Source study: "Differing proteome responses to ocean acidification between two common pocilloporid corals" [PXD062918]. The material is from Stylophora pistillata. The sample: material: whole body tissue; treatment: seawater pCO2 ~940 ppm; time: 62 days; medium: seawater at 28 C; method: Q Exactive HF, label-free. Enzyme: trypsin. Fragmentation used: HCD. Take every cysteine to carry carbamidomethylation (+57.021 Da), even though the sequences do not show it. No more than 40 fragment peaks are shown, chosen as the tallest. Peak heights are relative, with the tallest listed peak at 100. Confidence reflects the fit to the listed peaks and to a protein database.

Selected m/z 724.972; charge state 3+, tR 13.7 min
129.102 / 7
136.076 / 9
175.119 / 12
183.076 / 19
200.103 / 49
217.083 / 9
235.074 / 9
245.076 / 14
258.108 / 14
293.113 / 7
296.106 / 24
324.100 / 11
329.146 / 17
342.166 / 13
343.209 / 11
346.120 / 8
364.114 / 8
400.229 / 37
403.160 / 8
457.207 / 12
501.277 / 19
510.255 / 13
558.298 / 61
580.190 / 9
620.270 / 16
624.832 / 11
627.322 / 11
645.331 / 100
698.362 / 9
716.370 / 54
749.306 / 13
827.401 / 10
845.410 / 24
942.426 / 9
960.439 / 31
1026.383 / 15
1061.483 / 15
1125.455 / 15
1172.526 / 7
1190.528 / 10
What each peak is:
| m/z | ion |
|---|---|
| 645.331 | y(7) |
| 558.298 | y(6) |
| 716.370 | y(8) |
| 200.103 | b(2) |
| 400.229 | y(4) |
| 960.439 | y(10) |
| 845.410 | y(9) |
| 183.076 | b(2)-NH3 |
| 501.277 | y(5) |
| 329.146 | b(3) |
| 620.270 | b(5) |
| 1061.483 | y(11) |
| 245.076 | internal DE |
| 258.108 | internal QE |
| 749.306 | b(6) |
| 457.207 | b(4) |
| 175.119 | y(1) |
| 627.322 | y(7)-H2O |
| 343.209 | y(3) |
| 827.401 | y(9)-H2O |
| 1190.528 | y(12) |
| 136.076 | immonium Y |
| 235.074 | internal SM(+15.99) |
| 942.426 | y(10)-H2O |
| 698.362 | y(8)-H2O |
| 217.083 | internal ES |
| 364.114 | internal ESM(+15.99) |
| 1172.526 | y(12)-H2O |
| 293.113 | internal YE |
Candidates:
1. AQEQYESM(+15.99)ETDEASGTGPAR (almost certain)
Molecular formula: C86H133N25O39S
Calculated monoisotopic mass: 2171.8913 Da
Matched intensity: 82%
Cleavages seen: 16 of 19
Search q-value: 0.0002
Protein's organism: Stylophora pistillata
Measured neutral mass: 2171.894 Da
Order not shown by the fragments: A1-Q2, S7-M8, P18-A19